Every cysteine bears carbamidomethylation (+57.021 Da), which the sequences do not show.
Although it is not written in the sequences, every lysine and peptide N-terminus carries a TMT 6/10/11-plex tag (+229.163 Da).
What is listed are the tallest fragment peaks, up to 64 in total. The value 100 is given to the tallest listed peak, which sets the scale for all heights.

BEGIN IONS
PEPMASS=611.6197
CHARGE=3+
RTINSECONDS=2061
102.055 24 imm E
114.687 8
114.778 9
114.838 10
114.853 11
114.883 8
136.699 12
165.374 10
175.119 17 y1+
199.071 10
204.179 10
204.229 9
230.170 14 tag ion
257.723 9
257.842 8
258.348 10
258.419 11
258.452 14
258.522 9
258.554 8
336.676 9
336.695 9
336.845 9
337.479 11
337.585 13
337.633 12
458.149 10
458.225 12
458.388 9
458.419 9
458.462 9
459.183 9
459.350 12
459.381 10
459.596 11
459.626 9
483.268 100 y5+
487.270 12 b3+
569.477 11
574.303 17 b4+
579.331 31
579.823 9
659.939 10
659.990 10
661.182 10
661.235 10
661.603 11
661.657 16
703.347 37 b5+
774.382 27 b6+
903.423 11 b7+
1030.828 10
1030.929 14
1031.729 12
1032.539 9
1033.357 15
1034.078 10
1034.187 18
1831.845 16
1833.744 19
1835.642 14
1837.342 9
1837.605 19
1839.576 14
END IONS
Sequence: EAGSEAESSSADPGPGR [high]
PTMs: only the fixed ones
Theoretical neutral mass: 1831.8387 Da
Mass error: -0.8 ppm
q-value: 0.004
From protein: Ribosomal RNA processing protein 1 homolog A (Rrp1, P56183)
Residues: 431-447
Neutral mass: 1831.837 Da

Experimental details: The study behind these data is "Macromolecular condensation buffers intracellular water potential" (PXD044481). Source organism: Mus musculus. Recorded for this sample: material: primary lung fibroblasts; tmt channels: control, hypoosmotic, hyperosmotic, low temperature, high temperature (duplicates) mixed in one run. Cleaved with trypsin. Acquisition: HCD on Q Exactive.